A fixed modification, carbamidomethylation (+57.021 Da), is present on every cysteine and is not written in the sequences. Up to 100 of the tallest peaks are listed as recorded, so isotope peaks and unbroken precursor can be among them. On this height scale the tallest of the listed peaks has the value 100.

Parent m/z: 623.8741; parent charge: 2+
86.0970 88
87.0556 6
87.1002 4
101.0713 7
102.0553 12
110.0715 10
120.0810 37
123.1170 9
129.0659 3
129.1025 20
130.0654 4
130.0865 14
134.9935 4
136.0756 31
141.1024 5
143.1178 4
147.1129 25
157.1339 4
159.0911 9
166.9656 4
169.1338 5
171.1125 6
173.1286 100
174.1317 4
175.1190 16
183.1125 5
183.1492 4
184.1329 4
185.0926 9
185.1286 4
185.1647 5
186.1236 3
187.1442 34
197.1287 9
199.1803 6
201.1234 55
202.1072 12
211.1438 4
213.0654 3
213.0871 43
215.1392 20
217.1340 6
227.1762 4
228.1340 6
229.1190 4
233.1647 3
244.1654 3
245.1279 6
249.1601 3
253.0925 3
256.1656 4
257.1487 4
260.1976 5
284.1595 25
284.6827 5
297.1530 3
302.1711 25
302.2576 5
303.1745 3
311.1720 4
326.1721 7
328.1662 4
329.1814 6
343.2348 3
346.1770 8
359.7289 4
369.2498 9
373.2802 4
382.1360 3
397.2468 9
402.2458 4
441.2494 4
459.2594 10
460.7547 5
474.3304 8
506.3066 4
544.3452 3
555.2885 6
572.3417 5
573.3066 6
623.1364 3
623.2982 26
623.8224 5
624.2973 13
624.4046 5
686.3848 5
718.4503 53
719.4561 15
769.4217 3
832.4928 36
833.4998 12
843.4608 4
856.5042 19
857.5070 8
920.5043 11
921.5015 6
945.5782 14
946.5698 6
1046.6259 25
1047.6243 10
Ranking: {"SLTLNPFTLIK": "very high, 99%"}
Chemical formula: C59H99N13O16; Calculated mass: 1245.7333 Da; Matched intensity: 63%; Taxon: Ectocarpus siliculosus; Residues whose order the peaks leave open: S1-L2, P6-F7
Peak identities: 86.0970 immonium L/I, 87.0556 immonium N, 87.1002 immonium L/I+i, 120.0810 immonium F, 129.1025 y1-H2O, 130.0865 y1-NH3, 147.1129 y1, 173.1286 a2, 174.1317 a2+i, 183.1125 b2-H2O, 187.1442 internal LT-CO, 197.1287 internal LT-H2O, 199.1803 internal LI-CO, 201.1234 b2, 215.1392 internal LT, 217.1340 internal PF-CO, 227.1762 internal LI, 228.1340 internal LN, 245.1279 internal PF, 260.1976 y2, 284.1595 b3-H2O, 302.1711 b3, 303.1745 b3+i, 311.1720 internal TLN-H2O, 328.1662 internal PFT-H2O, 329.1814 internal TLN, 346.1770 internal PFT, 359.7289 y6^2, 373.2802 y3, 397.2468 b4-H2O, 459.2594 internal PFTL, 474.3304 y4, 572.3417 internal PFTLI, 718.4503 y6, 719.4561 y6+i, 832.4928 y7, 833.4998 y7+i, 945.5782 y8, 1046.6259 y9, 1047.6243 y9+i

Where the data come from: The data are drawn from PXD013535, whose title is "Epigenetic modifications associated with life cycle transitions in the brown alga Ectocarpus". The sample derives from Ectocarpus siliculosus. Experimental condition: strain: Ec32; material: histones from isolated nuclei; extract: acid-extracted histones, SDS-PAGE gel band, protease digest. Proteolytic enzyme: trypsin. Note that the data were acquired on Q Exactive HF-X with HCD fragmentation.